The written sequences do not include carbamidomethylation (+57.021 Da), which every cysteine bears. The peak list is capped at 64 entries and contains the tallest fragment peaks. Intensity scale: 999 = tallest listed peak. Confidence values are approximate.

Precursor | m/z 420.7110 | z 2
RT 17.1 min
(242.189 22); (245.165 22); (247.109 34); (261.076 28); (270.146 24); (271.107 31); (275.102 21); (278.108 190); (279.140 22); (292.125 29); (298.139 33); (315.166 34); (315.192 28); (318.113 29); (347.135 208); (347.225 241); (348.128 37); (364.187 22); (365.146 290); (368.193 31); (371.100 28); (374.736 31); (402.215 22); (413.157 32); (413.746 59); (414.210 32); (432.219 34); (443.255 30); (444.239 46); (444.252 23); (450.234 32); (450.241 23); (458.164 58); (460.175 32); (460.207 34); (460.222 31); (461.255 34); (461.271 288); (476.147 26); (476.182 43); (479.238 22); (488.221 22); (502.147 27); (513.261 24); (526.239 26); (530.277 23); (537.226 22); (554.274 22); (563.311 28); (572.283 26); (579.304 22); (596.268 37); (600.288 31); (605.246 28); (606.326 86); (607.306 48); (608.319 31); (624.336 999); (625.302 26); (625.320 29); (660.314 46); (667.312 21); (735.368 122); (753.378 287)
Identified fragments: 624.336 -> y5, 365.146 -> int. YNS, 461.271 -> y4, 753.378 -> y6, 347.225 -> y3, 347.135 -> int. YNS-H2O, 735.368 -> y6-H2O, 606.326 -> y5-H2O, 607.306 -> y5-NH3, 444.239 -> y4-NH3, 476.182 -> b4-H2O, 315.166 -> int. NSI, 368.193 -> y6-H2O(2+), 443.255 -> y4-H2O, 242.189 -> y2-H2O
Proposed peptide: SEYNSIK
How sure: 98%
Share of listed intensity explained: 63%
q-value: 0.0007
Protein match: Potassium-transporting ATPase ATP-binding subunit (NEF87_001576, A0ABY6HPD0)
Taxon: Candidatus Lokiarchaeum
Neutral mass: 839.407 Da

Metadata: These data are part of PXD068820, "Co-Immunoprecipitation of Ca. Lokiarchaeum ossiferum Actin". The sample comes from Candidatus Lokiarchaeum ossiferum. Sample conditions: material: formaldehyde-crosslinked cell lysate; treatment: anti-Lokiactin antibody pull-down; extract: immunoprecipitation, on-bead digest. The digesting enzyme was trypsin. Acquired on timsTOF HT.